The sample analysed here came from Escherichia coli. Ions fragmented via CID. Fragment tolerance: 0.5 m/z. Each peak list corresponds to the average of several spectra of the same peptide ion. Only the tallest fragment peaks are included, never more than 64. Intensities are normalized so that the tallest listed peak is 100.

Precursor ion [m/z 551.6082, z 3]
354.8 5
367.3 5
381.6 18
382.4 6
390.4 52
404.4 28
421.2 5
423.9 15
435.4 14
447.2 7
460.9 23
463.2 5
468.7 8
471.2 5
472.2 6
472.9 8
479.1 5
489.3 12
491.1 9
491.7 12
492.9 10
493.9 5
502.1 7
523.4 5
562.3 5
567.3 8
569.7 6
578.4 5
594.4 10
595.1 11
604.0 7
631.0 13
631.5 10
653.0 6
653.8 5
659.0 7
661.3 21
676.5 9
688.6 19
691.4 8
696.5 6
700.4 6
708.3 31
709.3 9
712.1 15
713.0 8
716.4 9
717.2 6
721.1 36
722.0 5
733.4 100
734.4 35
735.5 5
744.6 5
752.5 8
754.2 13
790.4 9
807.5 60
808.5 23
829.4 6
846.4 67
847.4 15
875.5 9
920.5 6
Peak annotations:
404.4  b7^2
423.9  y7^2
460.9  b8^2
489.3  b9^2
562.3  y4
594.4  b5
676.5  y5
691.4  b6-NH3
708.3  b6
709.3  b6 M+1
716.4  y6-NH3
721.1  y12^2
733.4  y6
734.4  y6 M+1
754.2  b13^2
807.5  b7
808.5  b7 M+1
829.4  y7-NH3
846.4  y7
847.4  y7 M+1
920.5  b8
First choice: VLYAM(ox)NVLGNDWNK [secure, 99%]
Modifications: oxidation on M5
Matched intensity: 57%
Bonds covered: 8 of 13
Source protein: DNA gyrase subunit A (gyrA, P0AES4)